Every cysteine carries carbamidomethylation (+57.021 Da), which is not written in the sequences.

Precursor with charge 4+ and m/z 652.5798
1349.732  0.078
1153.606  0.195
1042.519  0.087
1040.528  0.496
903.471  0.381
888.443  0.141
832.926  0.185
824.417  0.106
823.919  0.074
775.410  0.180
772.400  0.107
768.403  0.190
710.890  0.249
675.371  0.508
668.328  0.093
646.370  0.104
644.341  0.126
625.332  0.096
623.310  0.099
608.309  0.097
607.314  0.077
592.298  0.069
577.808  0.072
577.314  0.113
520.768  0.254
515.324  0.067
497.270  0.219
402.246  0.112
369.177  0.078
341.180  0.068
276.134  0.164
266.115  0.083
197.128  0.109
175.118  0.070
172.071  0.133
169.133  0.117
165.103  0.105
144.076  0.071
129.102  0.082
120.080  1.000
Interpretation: [+43.0058]-QKPDGVFQEDAPVIHQEMIGGLR
Conf.: outside chance
Not ruled out: none
Measured neutral mass: 2606.290 Da
Labelled peaks:
y1: 175.118
y4: 402.246
y5: 515.324
y6: 646.370
y7: 775.410
y8: 903.471
y9: 1040.528
y9^2+: 520.768
y10: 1153.606
y10^2+: 577.314
y12: 1349.732
y12^2+: 675.371
y13^2+: 710.890
y14^2+: 768.403
y15^2+: 832.926
b1: 172.071
b6: 668.328
y15-18^2+: 823.919
y15-17^2+: 824.417
y16-17^2+: 888.443
b5-18^2+: 276.134
a1: 144.076
PV-28 internal: 169.133
PV internal: 197.128
KPD internal: 341.180
PDGV internal: 369.177
imm. F: 120.080

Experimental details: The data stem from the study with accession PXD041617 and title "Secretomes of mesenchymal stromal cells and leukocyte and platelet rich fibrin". Organism: Homo sapiens. Enzyme used for proteolysis: trypsin. Run on LTQ Orbitrap Elite, fragmented with HCD.